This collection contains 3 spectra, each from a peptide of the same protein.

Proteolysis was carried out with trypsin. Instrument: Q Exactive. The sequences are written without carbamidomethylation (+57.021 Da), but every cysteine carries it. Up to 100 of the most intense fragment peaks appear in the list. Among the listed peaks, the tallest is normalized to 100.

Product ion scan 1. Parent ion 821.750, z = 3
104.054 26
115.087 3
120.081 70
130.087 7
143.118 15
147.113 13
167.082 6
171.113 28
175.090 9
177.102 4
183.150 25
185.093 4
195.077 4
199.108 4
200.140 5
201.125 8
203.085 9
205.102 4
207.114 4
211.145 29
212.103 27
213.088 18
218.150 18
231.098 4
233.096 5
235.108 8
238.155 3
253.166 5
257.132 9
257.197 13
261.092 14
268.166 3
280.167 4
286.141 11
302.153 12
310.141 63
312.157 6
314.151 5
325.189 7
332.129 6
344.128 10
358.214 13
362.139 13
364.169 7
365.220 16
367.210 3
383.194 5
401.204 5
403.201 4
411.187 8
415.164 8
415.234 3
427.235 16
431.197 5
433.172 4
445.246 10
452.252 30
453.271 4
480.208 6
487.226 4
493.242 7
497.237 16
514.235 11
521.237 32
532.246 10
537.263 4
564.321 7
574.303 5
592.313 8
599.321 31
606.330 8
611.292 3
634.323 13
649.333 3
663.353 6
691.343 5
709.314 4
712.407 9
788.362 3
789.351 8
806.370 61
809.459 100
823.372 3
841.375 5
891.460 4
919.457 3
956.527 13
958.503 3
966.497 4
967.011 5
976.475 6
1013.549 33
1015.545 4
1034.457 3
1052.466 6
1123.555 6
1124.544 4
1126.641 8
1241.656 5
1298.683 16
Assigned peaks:
y1	147.113
y2	218.150
y3	365.220
y4	452.252
y5	599.321
y6	712.407
y7	809.459
y8	956.527
y9	1013.549
y10	1126.641
y11	1241.656
y12	1298.683
y18(2+)	966.497
b2	171.113
b3	302.153
b4	431.197
b5	532.246
b8	841.375
b10	1052.466
y1-NH3	130.087
y2-H2O	200.140
y2-NH3	201.125
b5-H2O	514.235
b6-H2O	611.292
b8-H2O	823.372
b10-H2O	1034.457
a2	143.118
a4	403.201
int AM-CO	175.090
int PL-CO	183.150
int PD-CO	185.093
int TP	199.108
int AM	203.085
int FS-CO	207.114
int PL	211.145
int PN	212.103
int PD	213.088
int ET	231.098
int ME-CO	233.096
int FS	235.108
int ME	261.092
int LGD	286.141
int PPD	310.141
int PNL	325.189
int AME	332.129
int MET-H2O	344.128
int FPL	358.214
int MET	362.139
int TPPD	411.187
int LGFP	415.234
int PLFS	445.246
int PNLGD	497.237
int PPDPN	521.237
int PLFSF	592.313
int PPDPNL	634.323
int PLFSFA	663.353
immonium M	104.054
immonium F	120.081
ID: VAMETPPDPNLGDLGFPLFSFAK
Probability: 0.99

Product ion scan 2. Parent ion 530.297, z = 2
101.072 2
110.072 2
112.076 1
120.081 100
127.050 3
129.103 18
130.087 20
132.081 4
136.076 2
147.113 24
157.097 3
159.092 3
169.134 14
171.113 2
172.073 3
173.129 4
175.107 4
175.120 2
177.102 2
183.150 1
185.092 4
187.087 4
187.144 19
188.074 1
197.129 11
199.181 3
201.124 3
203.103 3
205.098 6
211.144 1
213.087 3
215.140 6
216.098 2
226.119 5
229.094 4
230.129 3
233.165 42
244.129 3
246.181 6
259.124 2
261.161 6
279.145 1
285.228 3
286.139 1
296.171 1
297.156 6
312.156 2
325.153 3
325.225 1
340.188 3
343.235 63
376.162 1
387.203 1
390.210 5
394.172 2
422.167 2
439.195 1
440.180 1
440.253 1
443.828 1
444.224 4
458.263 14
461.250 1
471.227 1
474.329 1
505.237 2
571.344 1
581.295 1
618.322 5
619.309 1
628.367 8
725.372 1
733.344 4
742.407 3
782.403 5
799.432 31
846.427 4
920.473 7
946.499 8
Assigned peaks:
y1	147.113
y2	246.181
y3	343.235
y4	458.263
y5	571.344
y6	628.367
y7	742.407
y8	799.432
y9	946.499
b2	261.161
y1-H2O	129.103
y1-NH3	130.087
y3-H2O	325.225
y4-H2O	440.253
y8-NH3	782.403
a2	233.165
int PV-CO	169.134
int GI	171.113
int GN	172.073
int FG-CO	177.102
int DP-CO	185.092
int PV	197.129
int FG	205.098
int DP	213.087
int GNG	229.094
int GID	286.139
int DPV	312.156
int FGNG	376.162
immonium F	120.081
ID: LFGNGIDPVK
Probability: 0.99

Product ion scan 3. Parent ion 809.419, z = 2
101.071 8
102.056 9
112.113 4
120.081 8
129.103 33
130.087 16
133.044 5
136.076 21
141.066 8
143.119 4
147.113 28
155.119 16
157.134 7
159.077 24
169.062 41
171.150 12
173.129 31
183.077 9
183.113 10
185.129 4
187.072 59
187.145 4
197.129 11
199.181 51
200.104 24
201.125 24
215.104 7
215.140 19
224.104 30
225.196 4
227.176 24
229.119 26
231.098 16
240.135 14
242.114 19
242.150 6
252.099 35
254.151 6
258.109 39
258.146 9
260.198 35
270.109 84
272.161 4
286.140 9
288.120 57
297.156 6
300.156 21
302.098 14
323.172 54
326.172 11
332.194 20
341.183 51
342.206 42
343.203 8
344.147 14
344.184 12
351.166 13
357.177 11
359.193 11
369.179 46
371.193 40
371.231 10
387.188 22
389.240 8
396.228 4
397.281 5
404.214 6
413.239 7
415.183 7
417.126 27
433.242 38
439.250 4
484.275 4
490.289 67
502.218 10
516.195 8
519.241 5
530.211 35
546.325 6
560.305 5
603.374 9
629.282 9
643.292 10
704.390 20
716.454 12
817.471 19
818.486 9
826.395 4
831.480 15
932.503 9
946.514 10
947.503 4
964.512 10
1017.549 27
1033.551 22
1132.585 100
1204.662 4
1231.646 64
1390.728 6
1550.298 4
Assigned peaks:
y1	147.113
y2	260.198
y3	389.240
y4	490.289
y5	603.374
y6	716.454
y7	831.480
y8	946.514
y9	1017.549
y10	1132.585
y11	1231.646
b2	187.072
b3	288.120
b4	387.188
y1-H2O	129.103
y1-NH3	130.087
y3-H2O	371.231
b2-H2O	169.062
b3-H2O	270.109
b4-H2O	369.179
a1	102.056
a2	159.077
a4	359.193
int GTV-H2O	240.135
int GTV	258.146
int VDA	286.140
int DAD	302.098
int ITE-H2O	326.172
int DLI	342.206
int DDL	344.147
int ITE	344.184
int ADDL	415.183
int DADD	417.126
ID: EGTVVDADDLITELK
Probability: 0.99

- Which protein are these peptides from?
  Arginine--tRNA ligase (argS, A0AA87TEW0, Treponema medium).

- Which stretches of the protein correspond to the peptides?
  VAMETPPDPNLGDLGFPLFSFAK (32-54), LFGNGIDPVK (185-194), EGTVVDADDLITELK (390-404).

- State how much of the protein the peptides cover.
  8% (48 of 587 residues).